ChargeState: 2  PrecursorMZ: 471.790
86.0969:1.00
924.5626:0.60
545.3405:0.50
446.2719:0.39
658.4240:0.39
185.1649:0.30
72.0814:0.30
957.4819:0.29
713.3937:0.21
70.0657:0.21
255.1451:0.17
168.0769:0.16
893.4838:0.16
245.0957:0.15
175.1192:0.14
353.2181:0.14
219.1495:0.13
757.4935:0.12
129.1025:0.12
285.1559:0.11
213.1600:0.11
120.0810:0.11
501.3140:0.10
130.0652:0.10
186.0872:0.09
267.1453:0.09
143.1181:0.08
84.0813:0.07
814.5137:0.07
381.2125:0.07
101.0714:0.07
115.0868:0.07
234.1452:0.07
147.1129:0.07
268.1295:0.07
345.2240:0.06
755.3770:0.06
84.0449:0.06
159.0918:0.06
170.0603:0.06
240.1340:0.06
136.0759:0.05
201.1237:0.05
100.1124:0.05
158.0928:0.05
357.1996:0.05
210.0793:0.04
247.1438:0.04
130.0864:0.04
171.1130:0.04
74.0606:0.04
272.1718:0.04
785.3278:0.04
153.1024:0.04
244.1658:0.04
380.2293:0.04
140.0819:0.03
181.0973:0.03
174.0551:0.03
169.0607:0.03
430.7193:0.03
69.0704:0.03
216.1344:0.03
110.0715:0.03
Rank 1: QGVIVTGIR, 99%
Mods: none; Molecular formula: C41H75N13O12; Explained intensity: 55%; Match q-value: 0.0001; Protein: Putative FeS cluster assembly protein sufD (sufD, A0A060HQN8); Measured neutral mass: 941.565 Da; Order taken from the database: G7-I8
What each peak is:
imm. V	72.0814
imm. T	74.0606
imm. Q-NH3	84.0449
imm. L/I	86.0969
a1	101.0714
internal GI-CO	143.1181
a2	158.0928
b2-H2O	168.0769
b2-NH3	169.0607
internal GI	171.1130
y1	175.1192
internal VI-CO	185.1649
b2	186.0872
internal VT	201.1237
internal VI	213.1600
b3-H2O	267.1453
b3-NH3	268.1295
b3	285.1559
y3	345.2240
b4-H2O	380.2293
b4-NH3	381.2125
y4	446.2719
y5	545.3405
y6	658.4240
y7	757.4935
y8	814.5137

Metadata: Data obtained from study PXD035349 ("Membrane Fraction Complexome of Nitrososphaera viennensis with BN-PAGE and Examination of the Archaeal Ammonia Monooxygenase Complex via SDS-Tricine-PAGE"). Sample source (organism): Nitrososphaera viennensis EN76. Sample conditions: strain: EN76; material: membrane fraction; medium: freshwater medium with ammonium chloride and pyruvate; setting: continuous bioreactor culture; extract: n-dodecyl-beta-D-maltoside solubilised membrane proteins, gel bands. Proteolysis was carried out with trypsin. The measurements were made on Q Exactive HF. Processing: isotope clusters collapsed and converted to charge 1; other peaks left as measured.